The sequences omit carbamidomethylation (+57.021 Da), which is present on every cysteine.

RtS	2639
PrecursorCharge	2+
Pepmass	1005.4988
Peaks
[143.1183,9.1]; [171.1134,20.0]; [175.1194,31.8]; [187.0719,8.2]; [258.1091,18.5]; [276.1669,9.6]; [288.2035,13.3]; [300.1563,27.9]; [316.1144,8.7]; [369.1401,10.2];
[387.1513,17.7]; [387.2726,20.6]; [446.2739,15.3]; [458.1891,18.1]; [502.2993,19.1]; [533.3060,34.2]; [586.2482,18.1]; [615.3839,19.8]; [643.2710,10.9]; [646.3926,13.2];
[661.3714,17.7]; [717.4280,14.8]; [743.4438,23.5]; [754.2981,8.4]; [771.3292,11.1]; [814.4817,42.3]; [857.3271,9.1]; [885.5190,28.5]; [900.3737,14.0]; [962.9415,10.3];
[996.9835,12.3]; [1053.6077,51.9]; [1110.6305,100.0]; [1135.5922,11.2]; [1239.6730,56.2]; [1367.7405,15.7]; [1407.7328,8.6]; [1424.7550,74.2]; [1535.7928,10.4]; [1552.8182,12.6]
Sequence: AGEEAQGQEGPAAAQLDVLR
Match confidence: 0.99
Other possibilities: none in contention
Precursor error: +0.8 ppm | Intensity explained: 78% | Bond coverage: 16 of 19 | Source protein: Guanine nucleotide exchange factor for Rab-3A (RAB3IL1, Q8TBN0) | Organism: Homo sapiens | Neutral mass: 2008.983 Da | Order not fixed by the main ion series: A1-E3, P11-A12
Annotated peaks:
y1 175.1194
internal-GE 187.0719
b3 258.1091
y2 288.2035
internal-GEE 316.1144
b4-H2O 369.1401
b4 387.1513
y3 387.2726
b5 458.1891
y4 502.2993
b6 586.2482
y5 615.3839
b7 643.2710
y6 743.4438
b8-NH3 754.2981
b8 771.3292
y7 814.4817
y8 885.5190
b9 900.3737
precursor-NH3++ 996.9835
y10 1053.6077
y11 1110.6305
y12 1239.6730
y13 1367.7405
y14-NH3 1407.7328
y14 1424.7550
y15-NH3 1535.7928
y15 1552.8182

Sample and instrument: Organism of origin: Homo sapiens. Fragmentation mode: HCD.